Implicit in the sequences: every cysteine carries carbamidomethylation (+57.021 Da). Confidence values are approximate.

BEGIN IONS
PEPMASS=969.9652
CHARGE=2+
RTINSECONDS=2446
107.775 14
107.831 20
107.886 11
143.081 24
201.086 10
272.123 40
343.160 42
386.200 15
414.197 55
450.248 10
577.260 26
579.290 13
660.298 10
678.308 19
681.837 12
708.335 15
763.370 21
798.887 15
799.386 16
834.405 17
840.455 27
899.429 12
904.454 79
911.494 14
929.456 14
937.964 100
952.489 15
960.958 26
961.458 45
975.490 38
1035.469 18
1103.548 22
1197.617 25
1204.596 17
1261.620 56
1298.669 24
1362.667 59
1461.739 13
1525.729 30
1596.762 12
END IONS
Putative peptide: AAEAAYTGTQAPVEEM[Oxidation]RK - 0.99
Mods: oxidation on M16; Formula: C81H131N23O30S; Theoretical neutral mass: 1937.9153 Da; Precursor mass error: +0.3 ppm; Share of listed intensity explained: 92%; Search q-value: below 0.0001
Marked peaks: {"450.248": "y3", "579.290": "y4", "708.335": "y5", "904.454": "y7", "975.490": "y8", "1103.548": "y9", "1204.596": "y10", "1261.620": "y11", "1362.667": "y12", "681.837": "y12++", "1525.729": "y13", "763.370": "y13++", "1596.762": "y14", "798.887": "y14++", "834.405": "y15++", "143.081": "b2", "272.123": "b3", "343.160": "b4", "414.197": "b5", "577.260": "b6", "678.308": "b7", "1035.469": "b11", "840.455": "y7-CH4SO", "911.494": "y8-CH4SO", "1197.617": "y11-CH4SO", "1298.669": "y12-CH4SO", "1461.739": "y13-CH4SO", "660.298": "b7-H2O", "386.200": "a5", "937.964": "precursor-CH4SO++", "960.958": "precursor-H2O++", "961.458": "precursor-NH3++", "201.086": "int AE", "799.386": "y14++ isotope"}

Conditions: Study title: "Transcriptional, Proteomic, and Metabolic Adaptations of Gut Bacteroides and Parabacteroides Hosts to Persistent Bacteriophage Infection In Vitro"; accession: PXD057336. The digesting enzyme was trypsin. Instrument: Orbitrap Exploris 480 (fragmentation by HCD).